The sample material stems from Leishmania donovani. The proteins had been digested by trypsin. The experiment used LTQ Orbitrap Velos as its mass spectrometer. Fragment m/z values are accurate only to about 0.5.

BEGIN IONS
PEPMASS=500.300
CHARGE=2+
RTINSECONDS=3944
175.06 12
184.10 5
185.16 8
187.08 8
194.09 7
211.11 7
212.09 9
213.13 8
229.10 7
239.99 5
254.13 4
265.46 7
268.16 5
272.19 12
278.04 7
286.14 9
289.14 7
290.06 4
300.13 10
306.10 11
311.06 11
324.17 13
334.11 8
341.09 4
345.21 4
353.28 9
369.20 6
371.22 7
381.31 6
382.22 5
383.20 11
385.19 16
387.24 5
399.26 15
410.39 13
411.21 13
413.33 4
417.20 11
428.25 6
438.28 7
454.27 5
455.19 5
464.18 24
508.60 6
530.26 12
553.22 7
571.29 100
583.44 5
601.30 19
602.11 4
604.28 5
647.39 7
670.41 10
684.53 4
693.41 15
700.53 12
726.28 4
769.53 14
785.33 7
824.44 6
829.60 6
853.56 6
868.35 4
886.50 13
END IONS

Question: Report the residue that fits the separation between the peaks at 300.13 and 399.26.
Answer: Delta = 99.13; match: valine (V) (residue mass 99.07).

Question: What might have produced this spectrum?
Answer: {"IGEVALQAAK": 0.99}

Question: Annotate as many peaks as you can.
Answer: 289.14 = y3 | 417.20 = y4 | 530.26 = y5 | 601.30 = y6 | 700.53 = y7 | 829.60 = y8 | 886.50 = y9 | 300.13 = b3 | 399.26 = b4 | 853.56 = b9 | 381.31 = b4-H2O | 693.41 = b7-H2O | 371.22 = a4 | 272.19 = a3 or y3-NH3 | 602.11 = y6 isotope

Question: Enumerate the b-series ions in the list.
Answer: b3, b4 and b9.

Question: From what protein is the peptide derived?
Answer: Carbamoyl-phosphate synthase L chain, ATP binding domain family protein (CGC20_2580, A0A504X8L3), residues 266 to 275 (shared; other genes: 1).

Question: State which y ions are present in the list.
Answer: y3, y4, y5, y6, y7, y8 and y9.